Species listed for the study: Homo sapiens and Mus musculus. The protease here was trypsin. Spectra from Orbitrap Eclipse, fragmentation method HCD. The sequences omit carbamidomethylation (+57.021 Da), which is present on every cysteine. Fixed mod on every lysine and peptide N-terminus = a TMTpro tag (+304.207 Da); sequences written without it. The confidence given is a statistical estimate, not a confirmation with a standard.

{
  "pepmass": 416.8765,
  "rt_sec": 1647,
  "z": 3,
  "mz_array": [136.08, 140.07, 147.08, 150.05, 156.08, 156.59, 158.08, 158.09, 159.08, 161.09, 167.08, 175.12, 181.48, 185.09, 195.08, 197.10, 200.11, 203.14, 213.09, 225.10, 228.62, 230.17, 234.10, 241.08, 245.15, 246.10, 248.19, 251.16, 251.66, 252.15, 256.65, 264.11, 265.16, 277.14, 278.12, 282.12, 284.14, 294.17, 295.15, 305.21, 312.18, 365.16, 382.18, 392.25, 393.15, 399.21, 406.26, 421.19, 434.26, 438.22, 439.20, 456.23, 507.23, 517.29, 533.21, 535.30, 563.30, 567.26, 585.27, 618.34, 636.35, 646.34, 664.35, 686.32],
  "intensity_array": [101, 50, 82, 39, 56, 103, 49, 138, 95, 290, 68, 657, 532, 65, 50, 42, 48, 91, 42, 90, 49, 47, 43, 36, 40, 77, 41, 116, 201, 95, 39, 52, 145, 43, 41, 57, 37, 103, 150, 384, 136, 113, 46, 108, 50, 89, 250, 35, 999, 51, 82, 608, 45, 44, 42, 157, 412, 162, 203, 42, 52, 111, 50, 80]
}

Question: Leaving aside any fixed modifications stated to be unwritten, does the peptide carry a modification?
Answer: No modification to report.

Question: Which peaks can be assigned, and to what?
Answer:
434.26 b1
175.12 y1
456.23 y4
563.30 b2
305.21 cleaved tag
406.26 a1
585.27 y5
567.26 y5-H2O
535.30 a2
295.15 y2-NH3
158.09 y1-NH3
312.18 y2
646.34 b3-H2O
156.59 y2^2
294.17 y2-H2O
225.10 internal SH
399.21 y3
439.20 y4-NH3
686.32 y6
282.12 internal GSH
264.11 internal GSH-H2O
636.35 a3
438.22 y4-H2O
664.35 b3
228.62 y4^2
200.11 y3^2
382.18 y3-NH3
197.10 internal SH-CO
284.14 y5-H2O^2

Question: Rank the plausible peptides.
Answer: {"EETEGSHR": 0.99}

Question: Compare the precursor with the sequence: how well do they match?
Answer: The theoretical value, m/z 416.8762, yields a relative error of +0.8 ppm.

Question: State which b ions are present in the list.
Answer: b1, b2 and b3.